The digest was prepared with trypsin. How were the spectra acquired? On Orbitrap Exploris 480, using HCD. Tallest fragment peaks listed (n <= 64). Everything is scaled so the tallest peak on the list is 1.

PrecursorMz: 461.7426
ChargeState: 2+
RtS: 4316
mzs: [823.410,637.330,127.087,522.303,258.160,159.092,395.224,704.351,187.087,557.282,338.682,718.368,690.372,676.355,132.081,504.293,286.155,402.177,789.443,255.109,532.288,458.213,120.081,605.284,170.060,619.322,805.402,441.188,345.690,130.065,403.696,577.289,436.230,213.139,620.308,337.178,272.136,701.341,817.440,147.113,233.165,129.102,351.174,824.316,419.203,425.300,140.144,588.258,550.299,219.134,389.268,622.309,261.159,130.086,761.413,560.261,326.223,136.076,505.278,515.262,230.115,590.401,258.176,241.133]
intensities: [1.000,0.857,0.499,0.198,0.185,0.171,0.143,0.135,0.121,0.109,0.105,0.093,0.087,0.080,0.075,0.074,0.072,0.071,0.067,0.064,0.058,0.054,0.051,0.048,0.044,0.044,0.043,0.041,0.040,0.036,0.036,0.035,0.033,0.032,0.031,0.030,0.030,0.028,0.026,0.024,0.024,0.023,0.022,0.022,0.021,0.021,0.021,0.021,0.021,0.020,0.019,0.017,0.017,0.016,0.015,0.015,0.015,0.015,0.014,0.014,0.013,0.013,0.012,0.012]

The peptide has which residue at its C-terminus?
Serine (S).

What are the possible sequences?
VWDRFLS
Reliability: 0.99

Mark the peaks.
120.08	imm F
159.09	imm W
219.13	y2
233.17	internal FL-CO
258.16	a2
261.16	internal FL
272.14	internal DR
286.16	b2
403.70	y6-NH3²⁺
419.20	internal DRF
458.21	internal WDR
504.29	y4-H2O
505.28	y4-NH3
522.30	y4
532.29	internal DRFL
557.28	b4
605.28	internal WDRF
619.32	y5-H2O
620.31	y5-NH3
637.33	y5
676.36	a5
704.35	b5
789.44	a6
805.40	y6-H2O
817.44	b6
823.41	y6

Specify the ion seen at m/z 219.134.
m/z 219.134 is identified as y2, representing the last 2 residues (LS), charge 1+.